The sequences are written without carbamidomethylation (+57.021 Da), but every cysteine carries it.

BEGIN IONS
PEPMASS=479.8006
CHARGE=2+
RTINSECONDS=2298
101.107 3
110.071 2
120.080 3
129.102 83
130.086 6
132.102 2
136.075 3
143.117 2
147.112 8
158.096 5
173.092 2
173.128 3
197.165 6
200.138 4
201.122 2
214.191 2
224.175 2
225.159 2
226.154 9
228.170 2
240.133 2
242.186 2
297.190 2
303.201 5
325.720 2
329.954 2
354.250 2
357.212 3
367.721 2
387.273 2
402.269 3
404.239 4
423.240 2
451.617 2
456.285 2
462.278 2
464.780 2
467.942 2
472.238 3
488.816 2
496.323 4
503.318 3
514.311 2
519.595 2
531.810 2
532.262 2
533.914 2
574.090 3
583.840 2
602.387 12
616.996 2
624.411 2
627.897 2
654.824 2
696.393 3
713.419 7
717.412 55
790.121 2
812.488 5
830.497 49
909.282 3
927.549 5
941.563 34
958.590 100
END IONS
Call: KIDVTVGVK
How sure: high, 99%
Mods: none
Error: +0.8 ppm
Explained intensity: 71%
Bond coverage: 8 of 8
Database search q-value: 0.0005
Source protein: DNA replication ATP-dependent helicase/nuclease DNA2 (DNA2, P51530)
Taxon: Homo sapiens
Order taken from the database: none
Annotation: a1 101.107, y1-H2O 129.102, y1-NH3 130.086, y1 147.112, a2 214.191, b2-H2O 224.175, b2-NH3 225.159, y2-H2O 228.170, b2 242.186, y3 303.201, b3 357.212, y4 402.269, b4 456.285, y5 503.318, y6 602.387, b7-NH3 696.393, b7 713.419, y7 717.412, b8 812.488, y8 830.497, parent 958.590

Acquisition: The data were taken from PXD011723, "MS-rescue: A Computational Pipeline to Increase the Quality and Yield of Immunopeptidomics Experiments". The biological source of the sample is Homo sapiens. The peptides under study were measured in the absence of a protease digestion step. Source instrument: Orbitrap Fusion Lumos.